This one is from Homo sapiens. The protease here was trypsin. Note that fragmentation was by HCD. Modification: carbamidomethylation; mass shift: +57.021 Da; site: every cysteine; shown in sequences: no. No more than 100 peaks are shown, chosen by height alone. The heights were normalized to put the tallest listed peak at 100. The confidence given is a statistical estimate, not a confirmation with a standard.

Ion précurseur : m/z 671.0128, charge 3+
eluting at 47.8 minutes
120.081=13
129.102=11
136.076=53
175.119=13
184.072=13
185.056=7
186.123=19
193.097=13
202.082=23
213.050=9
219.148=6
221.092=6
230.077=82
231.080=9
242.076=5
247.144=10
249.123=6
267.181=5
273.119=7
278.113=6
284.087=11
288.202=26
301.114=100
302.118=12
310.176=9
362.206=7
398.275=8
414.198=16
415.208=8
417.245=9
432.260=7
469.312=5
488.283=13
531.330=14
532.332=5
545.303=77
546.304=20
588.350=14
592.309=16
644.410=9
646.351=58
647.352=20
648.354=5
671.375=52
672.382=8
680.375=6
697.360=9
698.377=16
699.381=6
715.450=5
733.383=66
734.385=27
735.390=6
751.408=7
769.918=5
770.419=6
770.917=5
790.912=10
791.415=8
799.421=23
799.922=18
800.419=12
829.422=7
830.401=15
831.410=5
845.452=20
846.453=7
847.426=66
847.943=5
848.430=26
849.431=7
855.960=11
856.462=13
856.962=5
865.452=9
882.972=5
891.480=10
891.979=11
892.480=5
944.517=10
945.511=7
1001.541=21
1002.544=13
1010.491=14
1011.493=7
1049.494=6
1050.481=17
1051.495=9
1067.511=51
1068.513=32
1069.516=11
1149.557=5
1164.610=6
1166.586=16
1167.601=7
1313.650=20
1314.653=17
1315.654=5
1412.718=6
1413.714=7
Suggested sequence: NDAIGKVFVGYNSTGAELR (confident, 99%)
Modifications: none | Precursor mass error: -0.2 ppm | Bond coverage: 16 of 18 | Protein match: Synaptotagmin-1 (SYT1, P21579) | Residues: 371-389
Peak labels:
F immonium	120.081
Y immonium	136.076
y1	175.119
int GK	186.123
int GY-CO	193.097
a2	202.082
b2-NH3	213.050
int VF-CO	219.148
int GY	221.092
b2	230.077
b2 M+1	231.080
int VF	247.144
a3	273.119
int YN	278.113
b3-NH3	284.087
y2	288.202
b3	301.114
b3 M+1	302.118
int IGKV	398.275
b4	414.198
y8-H2O++	415.208
y3	417.245
int GKVF	432.260
y4	488.283
y5	545.303
y5 M+1	546.304
y6	646.351
y6 M+1	647.352
y6 M+2	648.354
b7-H2O	680.375
b7	698.377
b7 M+1	699.381
y7	733.383
y7 M+1	734.385
y7 M+2	735.390
y15-NH3++	790.912
y15-NH3++ M+1	791.415
y15++	799.421
y15++ M+1	799.922
y15++ M+2	800.419
y8-H2O	829.422
y8-NH3	830.401
y8-NH3 M+1	831.410
b8	845.452
b8 M+1	846.453
y8	847.426
y8 M+1	848.430
y8 M+2	849.431
y16++	855.960
y16++ M+1	856.462
y16++ M+2	856.962
y17-NH3++	882.972
y17++	891.480
y17++ M+1	891.979
y17++ M+2	892.480
b9	944.517
b10	1001.541
b10 M+1	1002.544
y9	1010.491
y9 M+1	1011.493
y10-H2O	1049.494
y10-NH3	1050.481
y10	1067.511
y10 M+1	1068.513
y10 M+2	1069.516
y11-NH3	1149.557
b11	1164.610
y11	1166.586
y12	1313.650
y12 M+1	1314.653
y12 M+2	1315.654
y13	1412.718
y13 M+1	1413.714